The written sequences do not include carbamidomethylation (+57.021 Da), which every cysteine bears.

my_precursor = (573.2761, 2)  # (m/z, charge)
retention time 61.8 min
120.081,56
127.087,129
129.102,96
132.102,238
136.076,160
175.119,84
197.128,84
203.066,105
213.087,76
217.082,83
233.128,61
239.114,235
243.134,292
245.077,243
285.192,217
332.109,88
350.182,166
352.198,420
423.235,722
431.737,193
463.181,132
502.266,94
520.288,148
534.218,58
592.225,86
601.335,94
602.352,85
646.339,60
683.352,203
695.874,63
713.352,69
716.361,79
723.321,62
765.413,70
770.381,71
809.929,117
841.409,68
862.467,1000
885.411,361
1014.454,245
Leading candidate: THLAPYSDEL
Assignment confidence: 99%
Other candidates: none close
Formula: C51H76N12O18
Theoretical neutral mass: 1144.5401 Da
Explained intensity: 56%
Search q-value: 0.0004
Neutral mass: 1144.538 Da
Order not shown by the fragments: T1-H2
Matched peaks: 132.102 (y1); 723.321 (y6); 239.114 (b2); 352.198 (b3); 423.235 (b4); 520.288 (b5); 683.352 (b6); 770.381 (b7); 885.411 (b8); 1014.454 (b9); 243.134 (y2-H2O); 203.066 (SD internal); 217.082 (DE-CO internal); 245.077 (DE internal); 332.109 (SDE internal); 463.181 (PYSD internal); 592.225 (PYSDE internal); 136.076 (Y immonium)

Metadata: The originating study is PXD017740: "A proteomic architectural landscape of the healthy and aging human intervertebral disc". Material from Homo sapiens was analysed. Conditions of this sample: material: intervertebral disc; extract: 4M guanidine hydrochloride extract, tryptic peptides; fraction: high pH reversed-phase fraction 2. Enzyme: trypsin. Acquisition: HCD on Orbitrap Fusion Lumos.